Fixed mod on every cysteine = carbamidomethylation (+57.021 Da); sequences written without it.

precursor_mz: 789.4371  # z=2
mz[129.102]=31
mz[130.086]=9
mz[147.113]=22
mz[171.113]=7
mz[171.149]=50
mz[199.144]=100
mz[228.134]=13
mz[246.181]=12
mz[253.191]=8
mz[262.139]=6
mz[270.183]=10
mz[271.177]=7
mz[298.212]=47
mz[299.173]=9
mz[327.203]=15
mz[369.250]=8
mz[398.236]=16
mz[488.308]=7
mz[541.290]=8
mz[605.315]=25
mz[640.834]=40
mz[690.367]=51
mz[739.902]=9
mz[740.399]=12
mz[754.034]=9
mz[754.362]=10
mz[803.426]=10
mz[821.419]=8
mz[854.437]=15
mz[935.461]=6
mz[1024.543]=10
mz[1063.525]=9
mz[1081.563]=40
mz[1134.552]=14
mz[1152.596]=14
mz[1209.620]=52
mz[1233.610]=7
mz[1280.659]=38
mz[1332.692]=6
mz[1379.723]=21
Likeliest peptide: VVVAGAGGINHDELVK, almost certain
Formula: C69H116N20O22
Theoretical neutral mass: 1576.8573 Da
Precursor error: +1.5 ppm
Protein: Mitochondrial-processing peptidase subunit beta (PSYICH_LOCUS8300, A0A9P0CSJ0)
Protein positions: 228-243
Measured neutral mass: 1576.860 Da
Annotated peaks: y1-18 at 129.102; y1-17 at 130.086; y1 at 147.113; internal-VA at 171.113; a2 at 171.149; b2 at 199.144; internal-IN at 228.134; y2 at 246.181; internal-VVA at 270.183; b3 at 298.212; internal-VAGA at 299.173; internal-VVAG at 327.203; b4 at 369.250; y4 at 488.308; y10(2+) at 541.290; y12(2+) at 605.315; y13(2+) at 640.834; y14(2+) at 690.367; y15(2+) at 739.902; y6 at 740.399; y7 at 854.437; y9 at 1024.543; y10 at 1081.563; y11 at 1152.596; y12 at 1209.620; y13 at 1280.659; b14 at 1332.692; y14 at 1379.723

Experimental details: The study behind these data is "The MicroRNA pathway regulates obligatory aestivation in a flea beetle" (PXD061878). organism=Psylliodes chrysocephalus. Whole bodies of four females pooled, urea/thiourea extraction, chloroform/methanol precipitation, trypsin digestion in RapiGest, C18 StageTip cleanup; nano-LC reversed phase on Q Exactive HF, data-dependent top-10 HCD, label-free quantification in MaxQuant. Sample details: material: whole body, adult females (pool of 4). Proteolytic enzyme: trypsin. The fragments were produced by HCD.